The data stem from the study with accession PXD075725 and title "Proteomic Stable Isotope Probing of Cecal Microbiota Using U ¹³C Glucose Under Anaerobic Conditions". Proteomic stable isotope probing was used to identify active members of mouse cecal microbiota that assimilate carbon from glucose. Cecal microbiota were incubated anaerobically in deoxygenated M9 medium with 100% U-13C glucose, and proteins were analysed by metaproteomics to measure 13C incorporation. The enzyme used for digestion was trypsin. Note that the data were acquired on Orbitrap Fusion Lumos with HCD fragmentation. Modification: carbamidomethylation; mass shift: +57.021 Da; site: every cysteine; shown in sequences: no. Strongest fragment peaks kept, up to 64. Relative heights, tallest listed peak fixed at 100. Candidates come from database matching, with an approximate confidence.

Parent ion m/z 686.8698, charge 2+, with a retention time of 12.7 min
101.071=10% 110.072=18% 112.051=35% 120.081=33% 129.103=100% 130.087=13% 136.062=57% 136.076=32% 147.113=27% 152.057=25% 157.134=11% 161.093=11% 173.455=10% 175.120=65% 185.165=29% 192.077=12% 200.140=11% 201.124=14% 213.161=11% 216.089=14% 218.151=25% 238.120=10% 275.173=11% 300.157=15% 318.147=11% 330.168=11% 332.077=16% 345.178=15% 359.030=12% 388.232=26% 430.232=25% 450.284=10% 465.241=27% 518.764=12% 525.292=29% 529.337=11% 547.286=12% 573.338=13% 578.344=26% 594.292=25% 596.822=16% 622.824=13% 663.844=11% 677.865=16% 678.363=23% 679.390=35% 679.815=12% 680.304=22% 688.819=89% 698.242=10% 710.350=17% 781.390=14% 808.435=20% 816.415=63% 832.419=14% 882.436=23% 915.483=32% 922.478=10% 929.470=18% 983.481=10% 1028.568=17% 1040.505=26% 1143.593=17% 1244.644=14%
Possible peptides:
1. KTDLVQYHGVGR	0.99
Molecular formula: C60H97N19O18
Error: -0.6 ppm
Explained intensity: 28%
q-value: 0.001
Cleavage: one end was not made by the enzyme
Annotated peaks: y1 = 175.120; y4 = 388.232; y5 = 525.292; y7 = 816.415; y8 = 915.483; y9 = 1028.568; y10 = 1143.593; y11 = 1244.644; y11²⁺ = 622.824; b3 = 345.178; precursor-H2O²⁺ = 677.865; precursor-NH3²⁺ = 678.363; int. TDL = 330.168; Imm-Q = 101.071; Imm-H = 110.072; Imm-Y = 136.076